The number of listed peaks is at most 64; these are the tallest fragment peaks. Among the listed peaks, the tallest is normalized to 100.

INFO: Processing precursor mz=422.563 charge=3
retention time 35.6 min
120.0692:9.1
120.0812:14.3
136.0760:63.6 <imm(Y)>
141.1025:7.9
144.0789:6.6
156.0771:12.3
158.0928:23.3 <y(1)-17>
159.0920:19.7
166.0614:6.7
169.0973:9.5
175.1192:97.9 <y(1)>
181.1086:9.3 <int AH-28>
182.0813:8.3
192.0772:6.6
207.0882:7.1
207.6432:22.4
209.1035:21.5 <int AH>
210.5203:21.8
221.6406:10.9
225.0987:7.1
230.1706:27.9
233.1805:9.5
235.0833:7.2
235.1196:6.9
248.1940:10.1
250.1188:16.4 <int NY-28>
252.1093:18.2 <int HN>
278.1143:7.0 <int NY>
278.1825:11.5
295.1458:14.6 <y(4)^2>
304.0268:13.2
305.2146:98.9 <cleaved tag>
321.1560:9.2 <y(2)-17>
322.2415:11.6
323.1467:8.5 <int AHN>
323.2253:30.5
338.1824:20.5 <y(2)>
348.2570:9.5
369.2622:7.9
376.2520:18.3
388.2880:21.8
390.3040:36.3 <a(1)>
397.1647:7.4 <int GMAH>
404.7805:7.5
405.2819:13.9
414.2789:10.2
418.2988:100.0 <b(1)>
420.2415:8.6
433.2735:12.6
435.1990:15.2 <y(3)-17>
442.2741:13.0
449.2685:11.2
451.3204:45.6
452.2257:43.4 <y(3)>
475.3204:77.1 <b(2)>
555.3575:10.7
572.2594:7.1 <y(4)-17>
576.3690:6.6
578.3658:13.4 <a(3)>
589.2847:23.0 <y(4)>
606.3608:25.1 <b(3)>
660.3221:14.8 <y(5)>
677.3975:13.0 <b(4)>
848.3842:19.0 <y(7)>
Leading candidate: [TMTpro]-LGMAHNYR [confident, 99%]
Chemical formula: C49[13C]7H89N15[15N]2O14S
Matched intensity: 62%
Bond coverage: 7 of 7
Taxon: Rattus norvegicus
Neutral mass: 1264.667 Da
Termini: one end was not made by the enzyme
Order not shown by the fragments: none

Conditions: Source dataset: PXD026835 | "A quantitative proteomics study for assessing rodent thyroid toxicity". The sample comes from Rattus norvegicus. For digestion, trypsin was used. Fragmentation was carried out by HCD, with Q Exactive HF as the instrument.